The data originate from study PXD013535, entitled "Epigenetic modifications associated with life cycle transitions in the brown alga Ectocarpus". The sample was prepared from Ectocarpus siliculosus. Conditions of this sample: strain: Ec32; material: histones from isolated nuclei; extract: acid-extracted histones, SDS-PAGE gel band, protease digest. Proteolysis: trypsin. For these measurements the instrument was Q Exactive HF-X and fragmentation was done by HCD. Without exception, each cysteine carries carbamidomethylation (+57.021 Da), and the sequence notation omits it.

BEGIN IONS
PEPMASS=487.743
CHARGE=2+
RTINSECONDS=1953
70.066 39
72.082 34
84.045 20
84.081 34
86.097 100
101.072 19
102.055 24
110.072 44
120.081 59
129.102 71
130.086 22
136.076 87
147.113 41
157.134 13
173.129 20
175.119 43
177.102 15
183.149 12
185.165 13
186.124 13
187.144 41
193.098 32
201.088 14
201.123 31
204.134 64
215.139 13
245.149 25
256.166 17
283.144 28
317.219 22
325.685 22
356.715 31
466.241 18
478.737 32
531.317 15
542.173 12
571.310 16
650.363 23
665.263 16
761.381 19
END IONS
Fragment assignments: 147.113 [y1 +K]; 204.134 [y2 +G]; 317.219 [y3 +I]; 531.317 [y5 +DV]; 129.102 [y1-18]; 130.086 [y1-17]; 186.124 [y2-18]; 542.173 [b5-17]; 101.072 [a1]; 478.737 [precursor-18^2]; 72.082 [imm(V)]; 84.045 [imm(E-18)]; 84.081 [imm(K-17)]; 86.097 [imm(L/I)]; 102.055 [imm(E)]
Proposed peptides:
- QDAEDVIGK (prob. 99%)
PTMs: none | Theoretical neutral mass: 973.4716 Da | Explained intensity: 43% | Bonds covered: 4 of 8 | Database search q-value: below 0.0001 | Precursor neutral mass: 973.471 Da | Residues the ladder does not order: Q1-E4, D5-V6